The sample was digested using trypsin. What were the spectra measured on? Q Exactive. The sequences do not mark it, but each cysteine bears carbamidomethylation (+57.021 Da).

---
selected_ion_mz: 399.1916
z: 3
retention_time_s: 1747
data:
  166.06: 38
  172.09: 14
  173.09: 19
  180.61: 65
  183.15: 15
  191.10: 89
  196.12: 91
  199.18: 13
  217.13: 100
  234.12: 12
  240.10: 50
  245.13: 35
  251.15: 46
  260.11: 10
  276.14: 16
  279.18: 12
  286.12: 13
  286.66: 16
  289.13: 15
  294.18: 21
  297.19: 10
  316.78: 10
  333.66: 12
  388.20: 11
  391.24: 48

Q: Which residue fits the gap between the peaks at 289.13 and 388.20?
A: Subtraction gives 99.07, which matches the residue mass of valine (V) (99.07).

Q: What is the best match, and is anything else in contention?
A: KCVEQCPFK, 95%

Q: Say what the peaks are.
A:
y2 294.18
y3 391.24
y3^2+ 196.12
y4^2+ 276.14
b2 289.13
b3 388.20

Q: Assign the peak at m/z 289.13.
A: mz=289.13; ion=b2; description=the first 2 residues (KC), charge 1+

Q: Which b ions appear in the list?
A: b2 and b3.